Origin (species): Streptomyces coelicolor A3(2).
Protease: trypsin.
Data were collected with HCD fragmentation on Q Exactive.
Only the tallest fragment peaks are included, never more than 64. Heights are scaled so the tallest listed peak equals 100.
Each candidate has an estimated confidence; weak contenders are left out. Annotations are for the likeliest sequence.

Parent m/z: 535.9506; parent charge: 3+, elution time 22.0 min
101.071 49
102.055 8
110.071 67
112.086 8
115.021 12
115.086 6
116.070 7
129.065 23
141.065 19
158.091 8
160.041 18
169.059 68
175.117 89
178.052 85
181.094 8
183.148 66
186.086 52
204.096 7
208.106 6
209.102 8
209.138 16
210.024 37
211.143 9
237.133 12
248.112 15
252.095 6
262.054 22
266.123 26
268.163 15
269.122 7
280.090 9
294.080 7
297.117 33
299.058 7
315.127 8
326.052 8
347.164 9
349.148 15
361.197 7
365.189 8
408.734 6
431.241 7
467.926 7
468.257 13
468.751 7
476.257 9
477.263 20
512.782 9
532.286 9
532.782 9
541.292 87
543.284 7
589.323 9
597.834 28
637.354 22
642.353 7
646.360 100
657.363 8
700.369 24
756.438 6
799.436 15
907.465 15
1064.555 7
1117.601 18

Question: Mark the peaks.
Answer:
  175.117 y1
  347.164 y3
  408.734 y7 2+
  477.263 y8 2+
  512.782 y9 2+
  541.292 y10 2+
  597.834 y11 2+
  646.360 y12 2+
  431.241 y12 3+
  315.127 b3
  158.091 y1-NH3
  700.369 y6-NH3
  799.436 y7-NH3
  468.257 y8-H2O 2+
  468.751 y8-NH3 2+
  1064.555 y10-NH3
  532.286 y10-H2O 2+
  532.782 y10-NH3 2+
  589.323 y11-NH3 2+
  637.354 y12-H2O 2+
  169.059 b2-H2O
  297.117 b3-H2O
  543.284 b11-H2O 2+
  102.055 a1
  129.065 internal GA
  183.148 internal PI-CO
  186.086 internal GQ
  209.102 internal AH
  209.138 internal HV-CO
  211.143 internal PI
  237.133 internal HV
  266.123 internal GAH
  268.163 internal PIG
  365.189 internal GAHV
  476.257 internal PIGAH
  101.071 imm Q
  110.071 imm H
  112.086 imm R-NH3

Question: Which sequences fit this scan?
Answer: EGQPIGAHVTLRGDR
Probability correct: 0.99